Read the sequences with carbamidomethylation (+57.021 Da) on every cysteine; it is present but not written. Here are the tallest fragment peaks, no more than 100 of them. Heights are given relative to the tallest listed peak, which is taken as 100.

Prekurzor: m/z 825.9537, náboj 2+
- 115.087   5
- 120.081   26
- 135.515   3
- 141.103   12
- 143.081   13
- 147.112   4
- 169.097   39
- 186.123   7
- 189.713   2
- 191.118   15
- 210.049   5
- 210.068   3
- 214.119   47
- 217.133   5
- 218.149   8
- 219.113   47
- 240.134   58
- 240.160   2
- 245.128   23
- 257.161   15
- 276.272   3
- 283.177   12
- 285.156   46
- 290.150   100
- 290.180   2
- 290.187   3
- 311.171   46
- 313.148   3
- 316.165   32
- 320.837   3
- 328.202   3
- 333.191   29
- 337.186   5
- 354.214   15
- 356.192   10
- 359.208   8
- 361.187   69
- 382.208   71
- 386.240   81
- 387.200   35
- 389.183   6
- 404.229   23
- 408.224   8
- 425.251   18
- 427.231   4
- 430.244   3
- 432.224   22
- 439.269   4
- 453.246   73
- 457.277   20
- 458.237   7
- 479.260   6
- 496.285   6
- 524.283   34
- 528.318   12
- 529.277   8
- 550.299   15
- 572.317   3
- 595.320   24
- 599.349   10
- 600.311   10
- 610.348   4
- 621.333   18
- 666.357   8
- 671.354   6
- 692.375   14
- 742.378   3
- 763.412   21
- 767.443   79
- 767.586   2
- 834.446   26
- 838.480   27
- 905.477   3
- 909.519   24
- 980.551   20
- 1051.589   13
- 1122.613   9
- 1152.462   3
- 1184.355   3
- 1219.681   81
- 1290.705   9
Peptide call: FAAAAPAAAAAPAAAAPAAK (prob. 99%)
Mods: none | Molecular formula: C75H119N21O21 | Calculated mass: 1649.8889 Da | Error: +2.4 ppm | Bond coverage: 16 of 19 | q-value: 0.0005 | Source protein: Large ribosomal subunit protein uL10 (rplp-0, Q93572) | Neutral mass: 1649.893 Da
Annotated peaks: 115.087 -> AA-CO internal | 120.081 -> Imm-F | 141.103 -> AP-CO internal | 143.081 -> AA internal | 147.112 -> y1 | 169.097 -> AP internal | 191.118 -> a2 | 214.119 -> AAA internal | 218.149 -> y2 | 219.113 -> b2 | 240.134 -> AAP internal | 285.156 -> AAAA internal | 290.150 -> b3 | 311.171 -> AAAP internal | 333.191 -> a4 | 361.187 -> b4 | 382.208 -> PAAAA internal | 386.240 -> y4 | 404.229 -> a5 | 432.224 -> b5 | 453.246 -> PAAAAA internal | 457.277 -> y5 | 479.260 -> PAAAAP internal | 528.318 -> y6 | 529.277 -> b6 | 572.317 -> a7 | 599.349 -> y7 | 600.311 -> b7 | 610.348 -> y15++ | 671.354 -> b8 | 742.378 -> b9 | 767.443 -> y9 | 838.480 -> y10 | 909.519 -> y11 | 980.551 -> y12 | 1051.589 -> y13 | 1122.613 -> y14 | 1219.681 -> y15 | 1290.705 -> y16

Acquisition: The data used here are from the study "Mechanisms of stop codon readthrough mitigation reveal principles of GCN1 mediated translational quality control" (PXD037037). Species in the dataset: Caenorhabditis elegans and Homo sapiens. Digestion: trypsin. How were the spectra acquired? On Q Exactive HF, using HCD.